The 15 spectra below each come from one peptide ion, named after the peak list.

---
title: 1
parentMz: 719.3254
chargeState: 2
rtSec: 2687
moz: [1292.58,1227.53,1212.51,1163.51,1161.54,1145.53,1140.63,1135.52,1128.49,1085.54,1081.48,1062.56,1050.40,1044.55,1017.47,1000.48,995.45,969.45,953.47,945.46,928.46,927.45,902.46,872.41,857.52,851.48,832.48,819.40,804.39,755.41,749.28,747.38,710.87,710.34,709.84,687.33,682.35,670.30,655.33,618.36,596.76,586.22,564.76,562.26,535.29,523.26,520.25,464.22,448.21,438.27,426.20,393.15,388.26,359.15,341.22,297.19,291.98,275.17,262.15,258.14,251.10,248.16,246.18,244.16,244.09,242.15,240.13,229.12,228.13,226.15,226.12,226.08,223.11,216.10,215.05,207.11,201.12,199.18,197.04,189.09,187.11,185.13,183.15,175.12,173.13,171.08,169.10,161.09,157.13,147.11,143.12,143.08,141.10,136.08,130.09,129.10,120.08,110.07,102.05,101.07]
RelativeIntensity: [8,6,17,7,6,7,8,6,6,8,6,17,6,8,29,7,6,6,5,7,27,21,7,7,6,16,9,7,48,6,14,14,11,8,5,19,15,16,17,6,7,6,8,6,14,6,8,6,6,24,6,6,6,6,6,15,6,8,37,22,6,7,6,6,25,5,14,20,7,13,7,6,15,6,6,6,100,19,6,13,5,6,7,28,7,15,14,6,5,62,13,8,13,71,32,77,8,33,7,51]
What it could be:
- DIQDM(ox)HFM(ox)LQK: high, 99%
Calculated mass: 1436.6428 Da
Precursor error: -4.6 ppm
Species: Vibrio cholerae
Peaks accounted for: Imm-Q 101.07; Imm-H 110.07; Imm-F 120.08; y1-H2O 129.10; y1-NH3 130.09; y1 147.11; a2 201.12; b2 229.12; y2-NH3 258.14; y2 275.17; y3 388.26; y4 535.29; y9-NH3 2+ 596.76; y5-CH4SO 618.36; y5 682.35; parent-CH4SO 2+ 687.33; y6-CH4SO 755.41; y6 819.40; y8-CH4SO 1017.47; b8 1050.40; y8 1081.48; y9-CH4SO 1145.53

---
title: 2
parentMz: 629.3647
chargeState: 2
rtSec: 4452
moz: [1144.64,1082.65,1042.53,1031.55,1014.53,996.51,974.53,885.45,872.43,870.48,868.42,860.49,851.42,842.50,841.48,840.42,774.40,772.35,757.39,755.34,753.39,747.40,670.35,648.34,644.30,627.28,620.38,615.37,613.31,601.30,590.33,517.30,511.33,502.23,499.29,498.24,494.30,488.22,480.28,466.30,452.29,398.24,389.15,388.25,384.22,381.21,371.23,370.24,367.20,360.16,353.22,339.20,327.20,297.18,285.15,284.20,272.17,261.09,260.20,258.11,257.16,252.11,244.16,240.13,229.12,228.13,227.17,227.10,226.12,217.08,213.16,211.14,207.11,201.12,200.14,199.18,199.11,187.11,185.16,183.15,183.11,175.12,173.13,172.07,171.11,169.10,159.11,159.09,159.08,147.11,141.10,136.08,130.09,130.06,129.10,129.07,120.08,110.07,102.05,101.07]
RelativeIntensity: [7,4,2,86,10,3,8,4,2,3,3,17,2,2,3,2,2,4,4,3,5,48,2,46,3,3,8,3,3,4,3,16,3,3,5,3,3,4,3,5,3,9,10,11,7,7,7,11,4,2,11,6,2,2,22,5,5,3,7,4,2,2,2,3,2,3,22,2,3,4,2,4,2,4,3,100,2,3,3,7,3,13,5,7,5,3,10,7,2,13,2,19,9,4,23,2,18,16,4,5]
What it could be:
- LIGNLVMEQLK: high, 99%
Calculated mass: 1256.7162 Da
Precursor error: -1.1 ppm
Species: Vibrio cholerae
Peaks accounted for: Imm-Q 101.07; Imm-E 102.05; y1-H2O 129.10; y1-NH3 130.09; y1 147.11; IG internal 171.11; GN internal 172.07; LV-CO internal 185.16; a2 199.18; NL-CO internal 200.14; LV internal 213.16; b2 227.17; NL internal 228.13; EQ internal 258.11; y2 260.20; ME internal 261.09; b3 284.20; IGN internal 285.15; NLV internal 327.20; VME internal 360.16; y3-H2O 370.24; y3-NH3 371.23; b4-NH3 381.21; GNLV internal 384.22; y3 388.25; MEQ internal 389.15; b4 398.24; VMEQ internal 488.22; b5-NH3 494.30; y4-H2O 499.29; MEQL internal 502.23; b5 511.33; y4 517.30; y5 648.34; y6 747.40; y7 860.49; y8 974.53; y9-NH3 1014.53; y9 1031.55; y10 1144.64

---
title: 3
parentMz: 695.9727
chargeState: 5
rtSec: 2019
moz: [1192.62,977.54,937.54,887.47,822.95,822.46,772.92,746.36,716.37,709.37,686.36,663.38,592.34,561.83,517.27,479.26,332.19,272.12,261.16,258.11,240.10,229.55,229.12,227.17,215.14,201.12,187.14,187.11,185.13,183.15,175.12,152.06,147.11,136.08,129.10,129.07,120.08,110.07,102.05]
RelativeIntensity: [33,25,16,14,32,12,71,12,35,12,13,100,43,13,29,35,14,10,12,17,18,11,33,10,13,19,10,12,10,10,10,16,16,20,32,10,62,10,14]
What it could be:
- KHQKPVPAM(ox)GVQGGIVEQEAAIDVSNIAIFNAK: fairly high, 90%
Calculated mass: 3474.8293 Da
Precursor error: -0.6 ppm
Species: Vibrio cholerae
Peaks accounted for: Imm-E 102.05; Imm-H 110.07; Imm-F 120.08; y1-H2O 129.10; y1 147.11; AI internal 185.13; VS internal 187.11; y2-NH3 201.12; VE internal 229.12; EQ-H2O internal 240.10; EQ internal 258.11; IF internal 261.16; EAA internal 272.12; y3 332.19; y4 479.26; y5 592.34; y6 663.38; b14 2+ 716.37; b15 2+ 772.92; y9 977.54

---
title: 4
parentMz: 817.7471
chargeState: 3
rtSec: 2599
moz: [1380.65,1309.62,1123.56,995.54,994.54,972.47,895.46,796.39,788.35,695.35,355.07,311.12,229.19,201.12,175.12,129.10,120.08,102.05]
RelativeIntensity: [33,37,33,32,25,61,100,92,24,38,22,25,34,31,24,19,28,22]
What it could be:
- AQAQM(ox)IELAVAGEEVVTFELMR: fairly high, 90%
Calculated mass: 2450.2185 Da
Precursor error: +0.4 ppm
Species: Vibrio cholerae
Peaks accounted for: Imm-E 102.05; Imm-F 120.08; y1 175.12; VT internal 201.12; y5 695.35; b7 788.35; y6 796.39; y7 895.46; b9 972.47; y8 994.54; y9 1123.56; y11 1309.62; y12 1380.65

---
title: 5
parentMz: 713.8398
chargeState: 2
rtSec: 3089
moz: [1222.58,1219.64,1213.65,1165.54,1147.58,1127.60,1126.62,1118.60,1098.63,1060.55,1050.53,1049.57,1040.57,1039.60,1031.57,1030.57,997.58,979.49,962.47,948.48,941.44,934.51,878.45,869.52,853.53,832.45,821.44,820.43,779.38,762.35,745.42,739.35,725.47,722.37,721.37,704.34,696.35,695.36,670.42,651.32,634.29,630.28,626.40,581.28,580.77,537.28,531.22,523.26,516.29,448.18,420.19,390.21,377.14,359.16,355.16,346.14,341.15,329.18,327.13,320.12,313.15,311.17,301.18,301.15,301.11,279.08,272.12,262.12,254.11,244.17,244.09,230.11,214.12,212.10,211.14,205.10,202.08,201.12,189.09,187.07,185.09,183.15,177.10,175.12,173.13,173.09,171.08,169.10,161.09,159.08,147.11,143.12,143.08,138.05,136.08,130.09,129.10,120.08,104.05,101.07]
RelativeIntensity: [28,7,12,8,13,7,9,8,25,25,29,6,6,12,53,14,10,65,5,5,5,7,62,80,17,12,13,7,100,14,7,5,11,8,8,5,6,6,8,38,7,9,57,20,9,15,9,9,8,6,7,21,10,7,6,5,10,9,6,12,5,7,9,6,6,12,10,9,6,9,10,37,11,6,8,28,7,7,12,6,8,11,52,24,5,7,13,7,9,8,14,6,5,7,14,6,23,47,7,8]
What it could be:
- GFGDATVQNFGSAR: high, 99%
Calculated mass: 1425.6637 Da
Precursor error: +0.9 ppm
Species: Vibrio cholerae
Peaks accounted for: Imm-Q 101.07; Imm-F 120.08; y1 175.12; a2 177.10; b2 205.10; GDA internal 244.09; b3 262.12; TVQ-H2O internal 311.17; FGD internal 320.12; TVQ internal 329.18; b4 377.14; y4 390.21; a5 420.19; b5 448.18; b6-H2O 531.22; y5 537.28; b7-H2O 630.28; y6-NH3 634.29; y6 651.32; y7-NH3 762.35; y7 779.38; y8 878.45; y9-NH3 962.47; y9 979.49; y10 1050.53; y12 1222.58

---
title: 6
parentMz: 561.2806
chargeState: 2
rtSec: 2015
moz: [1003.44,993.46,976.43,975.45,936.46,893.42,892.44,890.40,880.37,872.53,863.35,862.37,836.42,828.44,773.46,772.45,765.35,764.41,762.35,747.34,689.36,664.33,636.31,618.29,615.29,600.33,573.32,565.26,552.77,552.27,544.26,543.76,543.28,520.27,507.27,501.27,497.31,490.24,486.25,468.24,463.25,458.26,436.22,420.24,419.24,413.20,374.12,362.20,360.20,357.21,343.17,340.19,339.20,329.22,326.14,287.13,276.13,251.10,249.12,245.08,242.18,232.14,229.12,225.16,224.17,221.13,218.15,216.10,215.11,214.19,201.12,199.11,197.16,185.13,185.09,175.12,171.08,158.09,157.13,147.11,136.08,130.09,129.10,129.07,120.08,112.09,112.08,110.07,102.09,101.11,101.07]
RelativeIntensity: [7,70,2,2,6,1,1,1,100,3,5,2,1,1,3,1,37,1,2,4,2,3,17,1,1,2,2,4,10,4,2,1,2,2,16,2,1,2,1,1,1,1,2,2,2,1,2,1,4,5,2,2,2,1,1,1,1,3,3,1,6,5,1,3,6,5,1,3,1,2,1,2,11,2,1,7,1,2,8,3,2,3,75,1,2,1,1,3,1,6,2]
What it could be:
- KLDEEFQGR: high, 99%
Calculated mass: 1120.5513 Da
Precursor error: -4.1 ppm
Species: Vibrio cholerae
Peaks accounted for: Imm-Q 101.07; a1 101.11; Imm-R-NH3 112.09; Imm-F 120.08; y1-NH3 158.09; y1 175.12; LD-CO internal 201.12; a2 214.19; y2-NH3 215.11; b2-H2O 224.17; b2-NH3 225.16; LD internal 229.12; y2 232.14; b2 242.18; DE internal 245.08; FQ internal 276.13; a3 329.22; b3-H2O 339.20; b3-NH3 340.19; y3-NH3 343.17; b3 357.21; y3 360.20; DEE internal 374.12; a4 458.26; b4-H2O 468.24; b4 486.25; y4-NH3 490.24; y4 507.27; parent-H2O 2+ 552.27; parent-NH3 2+ 552.77; b5 615.29; y5-H2O 618.29; y5 636.31; y6-H2O 747.34; y6 765.35; y7-H2O 862.37; y7-NH3 863.35; y7 880.37; y8-H2O 975.45; y8-NH3 976.43; y8 993.46

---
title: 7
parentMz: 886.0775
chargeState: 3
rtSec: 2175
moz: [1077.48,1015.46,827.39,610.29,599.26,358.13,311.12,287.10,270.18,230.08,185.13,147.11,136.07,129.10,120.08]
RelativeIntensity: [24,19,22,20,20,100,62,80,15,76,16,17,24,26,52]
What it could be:
- NDGALGVITDFTDIM(ox)SYHGNTAAEK: fairly high, 90%
Calculated mass: 2655.2123 Da
Precursor error: -0.6 ppm
Species: Vibrio cholerae
Peaks accounted for: Imm-F 120.08; y1-H2O 129.10; Imm-Y 136.07; y1 147.11; AL internal 185.13; b2 230.08; b3 287.10; b4 358.13; b7-NH3 610.29; y8 827.39; y18 2+ 1015.46

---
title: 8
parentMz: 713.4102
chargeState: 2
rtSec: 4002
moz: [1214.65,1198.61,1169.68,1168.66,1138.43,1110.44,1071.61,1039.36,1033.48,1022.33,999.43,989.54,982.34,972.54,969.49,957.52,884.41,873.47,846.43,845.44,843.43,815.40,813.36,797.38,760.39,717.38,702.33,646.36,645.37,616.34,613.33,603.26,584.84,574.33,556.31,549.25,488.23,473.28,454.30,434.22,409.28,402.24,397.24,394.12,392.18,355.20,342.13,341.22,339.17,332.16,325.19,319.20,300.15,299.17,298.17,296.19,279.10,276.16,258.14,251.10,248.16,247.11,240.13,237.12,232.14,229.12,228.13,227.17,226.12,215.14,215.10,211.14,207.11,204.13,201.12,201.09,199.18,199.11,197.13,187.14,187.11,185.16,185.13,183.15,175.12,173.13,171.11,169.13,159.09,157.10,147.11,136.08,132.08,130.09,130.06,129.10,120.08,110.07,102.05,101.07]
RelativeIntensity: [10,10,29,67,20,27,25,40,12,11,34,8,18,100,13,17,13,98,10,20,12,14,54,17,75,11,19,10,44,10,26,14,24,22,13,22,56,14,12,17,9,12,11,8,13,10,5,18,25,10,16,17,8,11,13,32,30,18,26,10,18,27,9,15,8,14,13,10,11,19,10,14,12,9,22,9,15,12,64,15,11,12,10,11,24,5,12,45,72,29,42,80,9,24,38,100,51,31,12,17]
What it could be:
- GVTPVVLDATAGLGR: high, 99%
Calculated mass: 1424.7987 Da
Precursor error: +5.0 ppm
Species: Vibrio cholerae
Peaks accounted for: a2 129.10; b2 157.10; y1 175.12; GLG internal 228.13; y2 232.14; b3-H2O 240.13; b3 258.14; PVV internal 296.19; VTP internal 298.17; AGLG internal 299.17; LDA internal 300.15; b4 355.20; VTPV internal 397.24; y4 402.24; PVVL internal 409.28; y5 473.28; y6 574.33; y12 2+ 584.84; y7 645.37; y8 760.39; y9 873.47; y10 972.54; y11 1071.61; y12 1168.66

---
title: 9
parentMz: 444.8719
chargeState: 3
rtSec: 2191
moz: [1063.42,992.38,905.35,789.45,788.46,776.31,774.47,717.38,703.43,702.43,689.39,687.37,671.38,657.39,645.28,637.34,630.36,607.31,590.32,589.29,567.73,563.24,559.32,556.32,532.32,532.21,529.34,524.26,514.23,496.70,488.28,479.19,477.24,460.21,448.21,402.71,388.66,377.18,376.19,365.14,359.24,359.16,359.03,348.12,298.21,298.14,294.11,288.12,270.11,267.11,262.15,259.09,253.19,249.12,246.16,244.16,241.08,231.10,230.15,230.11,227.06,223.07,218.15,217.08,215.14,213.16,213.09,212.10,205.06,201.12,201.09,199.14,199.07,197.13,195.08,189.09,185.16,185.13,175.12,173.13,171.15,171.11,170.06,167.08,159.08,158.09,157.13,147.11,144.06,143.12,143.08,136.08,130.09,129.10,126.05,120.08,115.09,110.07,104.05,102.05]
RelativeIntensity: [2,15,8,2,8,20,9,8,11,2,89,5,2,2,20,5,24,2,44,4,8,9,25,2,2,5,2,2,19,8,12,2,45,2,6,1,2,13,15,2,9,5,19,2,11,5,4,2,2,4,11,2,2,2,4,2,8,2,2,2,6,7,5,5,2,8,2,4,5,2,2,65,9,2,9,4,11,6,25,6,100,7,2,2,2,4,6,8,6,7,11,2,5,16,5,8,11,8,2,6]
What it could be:
- VVAASEMMHSDR: high, 99%
Calculated mass: 1331.5962 Da
Precursor error: -1.7 ppm
Species: Vibrio cholerae
Peaks accounted for: Imm-E 102.05; Imm-M 104.05; Imm-H 110.07; y1-NH3 158.09; a2 171.15; y1 175.12; b2 199.14; AAS-H2O internal 212.10; AAS internal 230.11; ASE-H2O internal 270.11; ASE internal 288.12; SEM internal 348.12; y3-H2O 359.16; y3 377.18; y6 2+ 388.66; y8 2+ 496.70; y4 514.23; y9 2+ 532.21; y10 2+ 567.73; y5 645.28; y6 776.31; y7 905.35; y8 992.38; y9 1063.42

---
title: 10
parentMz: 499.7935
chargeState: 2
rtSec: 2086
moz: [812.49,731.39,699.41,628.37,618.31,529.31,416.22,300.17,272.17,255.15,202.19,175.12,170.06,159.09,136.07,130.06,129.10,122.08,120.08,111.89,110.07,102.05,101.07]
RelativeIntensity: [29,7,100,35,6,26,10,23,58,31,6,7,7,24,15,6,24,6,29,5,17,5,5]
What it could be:
- WLAVLPGSR: high, 99%
Calculated mass: 997.5709 Da
Precursor error: +1.5 ppm
Species: Vibrio cholerae
Peaks accounted for: Imm-W 159.09; y1 175.12; a2 272.17; b2 300.17; y4 416.22; y5 529.31; y6 628.37; y7 699.41; y8 812.49

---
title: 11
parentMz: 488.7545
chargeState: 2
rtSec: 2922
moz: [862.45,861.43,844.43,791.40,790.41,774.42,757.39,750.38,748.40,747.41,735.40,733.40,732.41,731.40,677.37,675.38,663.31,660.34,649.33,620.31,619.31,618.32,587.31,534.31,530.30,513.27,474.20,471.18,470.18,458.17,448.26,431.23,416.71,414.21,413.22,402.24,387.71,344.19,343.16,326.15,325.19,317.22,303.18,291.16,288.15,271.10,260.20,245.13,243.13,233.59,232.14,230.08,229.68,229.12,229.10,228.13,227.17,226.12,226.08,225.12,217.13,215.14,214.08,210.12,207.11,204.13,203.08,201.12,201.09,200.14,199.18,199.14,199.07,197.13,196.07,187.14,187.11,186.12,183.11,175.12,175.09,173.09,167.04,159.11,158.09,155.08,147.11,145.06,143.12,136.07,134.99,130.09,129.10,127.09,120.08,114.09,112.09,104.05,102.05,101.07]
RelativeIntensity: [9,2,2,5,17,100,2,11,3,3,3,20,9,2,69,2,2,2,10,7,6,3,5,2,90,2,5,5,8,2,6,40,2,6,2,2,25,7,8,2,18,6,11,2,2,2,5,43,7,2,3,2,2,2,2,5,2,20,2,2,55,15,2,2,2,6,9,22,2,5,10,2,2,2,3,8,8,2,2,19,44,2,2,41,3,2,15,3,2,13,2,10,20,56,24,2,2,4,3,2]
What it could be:
- AMPFVQAGR: high, 99%
Calculated mass: 975.4960 Da
Precursor error: -1.6 ppm
Species: Vibrio cholerae
Peaks accounted for: Imm-Q 101.07; Imm-M 104.05; Imm-R-NH3 112.09; Imm-F 120.08; y1-NH3 158.09; a2 175.09; y1 175.12; VQ-CO internal 200.14; b2 203.08; PF-CO internal 217.13; VQ internal 228.13; MP internal 229.10; y2 232.14; PF internal 245.13; y3 303.18; PFV internal 344.19; y7 2+ 387.71; y4-H2O 413.22; y4-NH3 414.21; y4 431.23; y5-NH3 513.27; y5 530.30; y6-NH3 660.34; y6 677.37; y7-NH3 757.39; y7 774.42

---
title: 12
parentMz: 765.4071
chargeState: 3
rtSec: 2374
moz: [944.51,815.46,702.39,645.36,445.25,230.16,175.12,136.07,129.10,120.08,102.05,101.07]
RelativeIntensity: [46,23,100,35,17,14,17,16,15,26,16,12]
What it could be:
- AIQFYTQASQLVELGSLAQAR: fairly high, 90%
Calculated mass: 2293.2066 Da
Precursor error: -3.1 ppm
Species: Vibrio cholerae
Peaks accounted for: Imm-Q 101.07; Imm-E 102.05; Imm-F 120.08; Imm-Y 136.07; y1 175.12; y4 445.25; y6 645.36; y7 702.39; y8 815.46; y9 944.51

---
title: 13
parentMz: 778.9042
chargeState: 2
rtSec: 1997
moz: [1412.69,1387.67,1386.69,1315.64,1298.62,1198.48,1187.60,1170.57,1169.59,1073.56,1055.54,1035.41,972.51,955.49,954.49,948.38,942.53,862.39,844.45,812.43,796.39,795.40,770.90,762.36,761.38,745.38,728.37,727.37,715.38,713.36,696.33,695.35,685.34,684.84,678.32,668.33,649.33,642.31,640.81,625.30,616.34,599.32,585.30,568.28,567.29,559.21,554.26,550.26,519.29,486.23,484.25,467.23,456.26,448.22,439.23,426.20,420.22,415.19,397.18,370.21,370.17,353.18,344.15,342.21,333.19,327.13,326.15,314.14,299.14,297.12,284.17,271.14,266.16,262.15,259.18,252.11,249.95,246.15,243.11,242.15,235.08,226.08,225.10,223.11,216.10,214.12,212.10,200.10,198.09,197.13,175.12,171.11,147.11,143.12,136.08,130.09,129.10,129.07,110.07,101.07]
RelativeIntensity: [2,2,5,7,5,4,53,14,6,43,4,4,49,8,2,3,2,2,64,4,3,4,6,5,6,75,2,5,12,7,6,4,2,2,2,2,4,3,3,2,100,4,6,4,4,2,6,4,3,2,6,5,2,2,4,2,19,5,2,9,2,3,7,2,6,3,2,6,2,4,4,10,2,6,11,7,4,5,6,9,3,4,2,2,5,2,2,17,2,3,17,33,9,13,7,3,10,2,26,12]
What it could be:
- VAAQNTQVEPVSSAR: high, 99%
Calculated mass: 1555.7954 Da
Precursor error: -1.0 ppm
Species: Vibrio cholerae
Peaks accounted for: Imm-Q 101.07; a2 143.12; b2 171.11; y1 175.12; PV internal 197.13; NT-H2O internal 198.09; AQ internal 200.10; NT internal 216.10; b3 242.15; QN internal 243.11; y2 246.15; AAQ internal 271.14; AQN internal 314.14; QNT-H2O internal 326.15; y3 333.19; a4 342.21; QNT internal 344.15; b4-NH3 353.18; b4 370.21; AQNT internal 415.19; y4 420.22; a5 456.26; b5-NH3 467.23; b5 484.25; y5 519.29; b6-H2O 567.29; b6-NH3 568.28; b6 585.30; y6-NH3 599.32; y6 616.34; y12-H2O 2+ 649.33; y13-H2O 2+ 684.84; y13-NH3 2+ 685.34; b7-H2O 695.35; b7-NH3 696.33; b7 713.36; y7-H2O 727.37; y7 745.38; b8-NH3 795.40; y8 844.45; y9-H2O 954.49; y9-NH3 955.49; y9 972.51; y10-H2O 1055.54; y10 1073.56; y11-H2O 1169.59; y11-NH3 1170.57; y11 1187.60; y12-NH3 1298.62; y12 1315.64; y13 1386.69

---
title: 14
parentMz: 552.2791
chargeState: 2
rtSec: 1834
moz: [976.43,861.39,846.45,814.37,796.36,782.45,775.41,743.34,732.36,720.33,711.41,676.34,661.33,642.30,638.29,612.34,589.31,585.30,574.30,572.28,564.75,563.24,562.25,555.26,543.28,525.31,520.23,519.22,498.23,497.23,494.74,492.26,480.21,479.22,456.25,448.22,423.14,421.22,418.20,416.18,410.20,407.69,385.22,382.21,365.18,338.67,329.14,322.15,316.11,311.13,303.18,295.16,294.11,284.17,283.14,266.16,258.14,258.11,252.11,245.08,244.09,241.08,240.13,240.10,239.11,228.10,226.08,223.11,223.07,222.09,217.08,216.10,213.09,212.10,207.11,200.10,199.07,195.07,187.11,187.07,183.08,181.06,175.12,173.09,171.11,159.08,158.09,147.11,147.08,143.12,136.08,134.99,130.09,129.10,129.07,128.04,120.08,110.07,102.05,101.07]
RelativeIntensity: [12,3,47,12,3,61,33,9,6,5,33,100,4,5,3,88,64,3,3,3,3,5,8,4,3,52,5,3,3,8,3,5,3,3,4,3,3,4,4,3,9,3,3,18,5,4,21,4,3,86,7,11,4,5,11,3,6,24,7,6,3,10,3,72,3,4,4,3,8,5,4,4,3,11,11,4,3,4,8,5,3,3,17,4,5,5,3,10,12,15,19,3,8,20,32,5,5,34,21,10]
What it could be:
- EQAVSPAVM(ox)R: high, 99%
Calculated mass: 1102.5441 Da
Precursor error: -0.4 ppm
Species: Vibrio cholerae
Peaks accounted for: Imm-Q 101.07; a1 102.05; AV-CO internal 143.12; y1-NH3 158.09; AV internal 171.11; y1 175.12; VS internal 187.11; QA internal 200.10; b2-H2O 240.10; AVS-H2O internal 240.13; b2-NH3 241.08; b2 258.11; AVS internal 258.14; y5 2+ 295.16; b3-H2O 311.13; y2 322.15; b3 329.14; y6 2+ 338.67; b4-H2O 410.20; y3 421.22; y4 492.26; b5-H2O 497.23; y5-CH4SO 525.31; parent-H2O 2+ 543.28; y5-NH3 572.28; y5 589.31; y6-CH4SO 612.34; y6 676.34; y7-CH4SO 711.41; y7 775.41; y8-CH4SO 782.45; y8 846.45

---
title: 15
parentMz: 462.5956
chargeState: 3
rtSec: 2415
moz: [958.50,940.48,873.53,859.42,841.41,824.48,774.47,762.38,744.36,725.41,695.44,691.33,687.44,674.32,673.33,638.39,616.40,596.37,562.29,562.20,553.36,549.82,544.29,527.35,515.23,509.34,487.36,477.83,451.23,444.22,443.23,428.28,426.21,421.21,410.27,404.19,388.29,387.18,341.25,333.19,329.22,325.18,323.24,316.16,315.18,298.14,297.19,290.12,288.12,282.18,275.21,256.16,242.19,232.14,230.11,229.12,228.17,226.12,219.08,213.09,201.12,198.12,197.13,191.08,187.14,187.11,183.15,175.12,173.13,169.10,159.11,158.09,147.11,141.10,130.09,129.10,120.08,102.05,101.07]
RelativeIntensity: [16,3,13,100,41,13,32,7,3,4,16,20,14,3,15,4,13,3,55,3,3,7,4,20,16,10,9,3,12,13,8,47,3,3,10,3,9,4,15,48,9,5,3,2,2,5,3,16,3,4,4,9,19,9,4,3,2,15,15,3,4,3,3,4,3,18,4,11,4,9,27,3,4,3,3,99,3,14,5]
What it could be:
- VSLKVPAETQTGR: high, 99%
Calculated mass: 1384.7674 Da
Precursor error: -1.8 ppm
Species: Vibrio cholerae
Peaks accounted for: Imm-Q 101.07; Imm-E 102.05; y1-NH3 158.09; a2 159.11; b2-H2O 169.10; SL-CO internal 173.13; y1 175.12; b2 187.11; VP internal 197.13; SL internal 201.12; KV internal 228.17; TQ internal 230.11; y2 232.14; LK internal 242.19; b3-H2O 282.18; PAE internal 298.14; y3-NH3 316.16; SLK internal 329.22; y3 333.19; LKV internal 341.25; b4-H2O 410.27; y8-H2O 2+ 421.21; b4 428.28; y4-H2O 443.23; y4-NH3 444.22; b5-H2O 509.34; b5 527.35; y5 562.29; y6-H2O 673.33; y6 691.33; b7 695.44; y7-H2O 744.36; y7 762.38; b8 824.48; y8-H2O 841.41; y8 859.42; y9-H2O 940.48; y9 958.50

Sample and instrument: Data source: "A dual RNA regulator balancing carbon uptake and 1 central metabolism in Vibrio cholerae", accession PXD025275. The origin of the sample is Vibrio cholerae O1 biovar El Tor str. N16961. Conditions of this sample: material: cell lysate immunoprecipitate; genotype: wild type with SPA-tagged vcdP over-expression plasmid; treatment: anti-FLAG pull-down; medium: LB; time: mid-log phase. The digest was prepared with trypsin. Acquisition: HCD on Q Exactive Plus.